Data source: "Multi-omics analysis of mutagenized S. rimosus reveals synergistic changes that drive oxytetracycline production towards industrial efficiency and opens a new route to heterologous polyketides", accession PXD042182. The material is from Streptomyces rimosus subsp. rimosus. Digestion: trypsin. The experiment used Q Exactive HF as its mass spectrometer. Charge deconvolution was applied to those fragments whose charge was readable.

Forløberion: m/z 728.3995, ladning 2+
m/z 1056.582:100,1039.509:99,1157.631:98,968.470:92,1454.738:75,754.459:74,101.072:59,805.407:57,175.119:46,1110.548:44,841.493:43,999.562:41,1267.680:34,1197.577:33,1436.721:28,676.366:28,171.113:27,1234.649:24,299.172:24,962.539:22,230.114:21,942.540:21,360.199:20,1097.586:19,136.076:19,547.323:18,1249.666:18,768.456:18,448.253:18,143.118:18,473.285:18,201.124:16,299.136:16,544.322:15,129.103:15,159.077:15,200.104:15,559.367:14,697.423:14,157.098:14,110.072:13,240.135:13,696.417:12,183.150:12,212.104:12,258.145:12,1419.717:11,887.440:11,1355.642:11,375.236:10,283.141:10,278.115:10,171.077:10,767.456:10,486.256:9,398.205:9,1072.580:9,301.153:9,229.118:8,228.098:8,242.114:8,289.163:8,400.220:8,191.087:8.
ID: VAQTGGTSPLALANR 99%
Modifications: none; Molecular formula: C61H106N20O21; Error: +0.2 ppm; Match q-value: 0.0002; Protein: Phenylalanine--tRNA ligase alpha subunit (pheS, A0ABY3ZAG5); Position in protein: 46-60; Organism: Streptomyces rimosus; Observed mass: 1454.784 Da; Residues the ladder does not order: V1-A2, P9-L10
Marked peaks:
175.119	y1
289.163	y2
360.199	y3
473.285	y4
544.322	y5
754.459	y7
841.493	y8
942.540	y9
999.562	y10
1056.582	y11
1157.631	y12
171.113	b2
299.172	b3
400.220	b4
1267.680	y13-H2O
143.118	a2
283.141	AQT-H2O internal
301.153	AQT internal
101.072	immonium Q